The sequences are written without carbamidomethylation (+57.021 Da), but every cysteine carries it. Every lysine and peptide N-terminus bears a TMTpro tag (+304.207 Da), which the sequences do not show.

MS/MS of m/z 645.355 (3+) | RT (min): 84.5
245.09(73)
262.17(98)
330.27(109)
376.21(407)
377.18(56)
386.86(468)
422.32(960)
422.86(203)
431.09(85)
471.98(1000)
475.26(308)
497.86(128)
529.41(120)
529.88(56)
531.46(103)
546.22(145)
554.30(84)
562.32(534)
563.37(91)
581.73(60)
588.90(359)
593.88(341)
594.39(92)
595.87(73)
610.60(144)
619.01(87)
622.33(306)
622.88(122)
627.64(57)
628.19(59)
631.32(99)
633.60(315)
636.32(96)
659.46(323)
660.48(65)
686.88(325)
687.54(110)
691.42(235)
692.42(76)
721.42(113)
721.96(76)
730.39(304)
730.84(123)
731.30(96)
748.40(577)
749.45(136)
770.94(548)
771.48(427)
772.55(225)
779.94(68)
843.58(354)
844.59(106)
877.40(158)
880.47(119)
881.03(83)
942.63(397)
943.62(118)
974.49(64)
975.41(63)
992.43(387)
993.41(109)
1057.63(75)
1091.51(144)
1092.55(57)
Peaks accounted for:
y2-NH3 245.09
y2 262.17
b3++ 330.27
y3 376.21
y3 M+1 377.18
y4 475.26
b7++ 529.41
b2 531.46
y10++ 546.22
y5 562.32
y5 M+1 563.37
y11++ 581.73
b8++ 593.88
b9++ 622.33
b3 659.46
b3 M+1 660.48
b10++ 686.88
y6 691.42
y6 M+1 692.42
b11-H2O++ 721.42
b11++ 730.39
y7 748.40
y7 M+1 749.45
b12-H2O++ 770.94
b12++ 779.94
b5 843.58
b5 M+1 844.59
y8 877.40
b14++ 880.47
b6 942.63
b6 M+1 943.62
y9-H2O 974.49
y9 992.43
y9 M+1 993.41
b7 1057.63
y10 1091.51
y10 M+1 1092.55
Call: LIQIAVDEGESVNSR (secure, 99%)
Intensity explained: 57%; Backbone bonds with an ion: 13 of 14; Protein match: N-formylglutamate deformylase (KY5_4140, A0A291QC61); Species: Streptomyces formicae; Peptide ends: one end was not made by the enzyme; Residues whose order the peaks leave open: L1-I2

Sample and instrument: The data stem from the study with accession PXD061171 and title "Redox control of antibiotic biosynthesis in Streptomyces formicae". Species sampled: Streptomyces formicae. Sample conditions: material: whole-cell biomass; medium: SFM agar; time: 5 days growth. Enzyme used for proteolysis: trypsin. Mass spectrometer Orbitrap Eclipse, fragmentation CID. Low-resolution MS/MS; allow 0.5 m/z on fragment masses.